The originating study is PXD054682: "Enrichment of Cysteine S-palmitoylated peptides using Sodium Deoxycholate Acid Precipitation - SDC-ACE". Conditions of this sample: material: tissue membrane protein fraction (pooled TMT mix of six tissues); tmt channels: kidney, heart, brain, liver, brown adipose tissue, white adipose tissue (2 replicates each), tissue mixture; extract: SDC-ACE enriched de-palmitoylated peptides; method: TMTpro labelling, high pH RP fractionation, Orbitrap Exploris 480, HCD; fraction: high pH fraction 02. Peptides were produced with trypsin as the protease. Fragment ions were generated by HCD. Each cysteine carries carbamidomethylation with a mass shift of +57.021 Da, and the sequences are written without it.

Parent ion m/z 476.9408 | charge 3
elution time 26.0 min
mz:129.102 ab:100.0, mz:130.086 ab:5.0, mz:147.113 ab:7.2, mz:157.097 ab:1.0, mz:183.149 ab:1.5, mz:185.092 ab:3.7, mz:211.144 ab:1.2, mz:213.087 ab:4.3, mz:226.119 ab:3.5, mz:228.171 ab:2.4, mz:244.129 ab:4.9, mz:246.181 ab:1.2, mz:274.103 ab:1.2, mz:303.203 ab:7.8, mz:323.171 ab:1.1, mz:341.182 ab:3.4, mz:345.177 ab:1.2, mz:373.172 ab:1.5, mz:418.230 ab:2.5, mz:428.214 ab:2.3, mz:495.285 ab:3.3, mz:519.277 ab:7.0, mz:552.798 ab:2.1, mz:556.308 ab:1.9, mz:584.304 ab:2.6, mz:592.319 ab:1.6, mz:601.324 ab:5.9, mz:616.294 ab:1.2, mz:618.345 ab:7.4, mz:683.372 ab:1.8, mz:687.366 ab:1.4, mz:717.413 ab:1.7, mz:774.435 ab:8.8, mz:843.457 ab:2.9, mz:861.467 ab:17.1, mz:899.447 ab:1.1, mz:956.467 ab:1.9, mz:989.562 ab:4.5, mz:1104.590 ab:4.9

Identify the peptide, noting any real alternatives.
{"VKPDKSGVVTDGVK": 0.99}

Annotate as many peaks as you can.
147.113 = y1; 246.181 = y2; 303.203 = y3; 418.230 = y4; 519.277 = y5; 618.345 = y6; 717.413 = y7; 774.435 = y8; 861.467 = y9; 989.562 = y10; 495.285 = y10^2; 1104.590 = y11; 552.798 = y11^2; 601.324 = y12^2; 228.171 = b2; 592.319 = b12^2; 129.102 = y1-H2O; 130.086 = y1-NH3; 843.457 = y9-H2O; 211.144 = b2-NH3; 157.097 = int(GV); 185.092 = int(PD-CO); 213.087 = int(PD); 244.129 = int(DK); 274.103 = int(TDG); 341.182 = int(KPD); 373.172 = int(VTDG); 428.214 = int(PDKS); 584.304 = int(PDKSGV)